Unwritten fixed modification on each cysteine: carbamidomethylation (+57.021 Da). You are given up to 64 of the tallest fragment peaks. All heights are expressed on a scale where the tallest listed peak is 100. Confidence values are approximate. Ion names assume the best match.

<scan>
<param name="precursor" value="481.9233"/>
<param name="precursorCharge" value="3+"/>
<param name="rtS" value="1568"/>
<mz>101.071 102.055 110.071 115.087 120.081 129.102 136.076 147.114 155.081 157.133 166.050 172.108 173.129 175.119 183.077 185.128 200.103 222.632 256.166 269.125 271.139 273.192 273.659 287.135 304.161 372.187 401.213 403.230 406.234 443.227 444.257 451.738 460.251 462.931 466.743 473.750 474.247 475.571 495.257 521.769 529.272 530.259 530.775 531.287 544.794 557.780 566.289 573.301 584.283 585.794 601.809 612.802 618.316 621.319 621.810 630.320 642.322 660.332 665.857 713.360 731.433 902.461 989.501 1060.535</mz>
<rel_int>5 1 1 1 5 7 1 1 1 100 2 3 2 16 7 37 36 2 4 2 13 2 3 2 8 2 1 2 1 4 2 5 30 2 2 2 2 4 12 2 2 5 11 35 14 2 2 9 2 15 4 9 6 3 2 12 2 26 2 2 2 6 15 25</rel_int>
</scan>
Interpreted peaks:
y1 +R	175.119
y2 +E	304.161
y3 +V	403.230
y4 +G	460.251
y5 +A	531.287
y6 +E	660.332
y7 +K(+114.04)	902.461
y7^2	451.738
y8 +S	989.501
y8^2	495.257
y9 +A	1060.535
y9^2	530.775
y11^2 +AQ	630.320
b2 +AI	185.128
b3 +A	256.166
y2-NH3	287.135
y4-NH3	443.227
y6-H2O	642.322
y9-H2O^2	521.769
y10-H2O^2	585.794
y11-H2O^2	621.319
y11-NH3^2	621.810
a2	157.133
internal AQ-CO	172.108
internal AQ	200.103
internal AQA	271.139
internal K(+114.04)E	372.187
internal ASK(+114.04)	401.213
internal QASK(+114.04)	529.272
internal ASK(+114.04)E	530.259
immonium Q	101.071
immonium E	102.055
Peptide call: AIAQASK(+114.04)EAGVER
Confidence: confident, 99%
Not ruled out: n/a
Elemental formula: C59H102N20O22; Error: +0.2 ppm; Backbone bonds with an ion: 11 of 12; Organism: Mus musculus; Stretches of unproven order: A1-I2

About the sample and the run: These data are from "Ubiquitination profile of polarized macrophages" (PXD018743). Sample: Mus musculus. Urea lysis, DTT reduction, iodoacetamide alkylation, trypsin digestion, C18 desalting, K-ε-GG antibody enrichment (PTMScan); nanoLC on 30 cm C18 column, Q Exactive Plus data-dependent top 10, positive mode. Conditions of this sample: material: macrophages; treatment: interleukin-4; extract: K-ε-GG ubiquitin remnant peptide enrichment. The sample was digested using trypsin. Peptide fragmentation: HCD.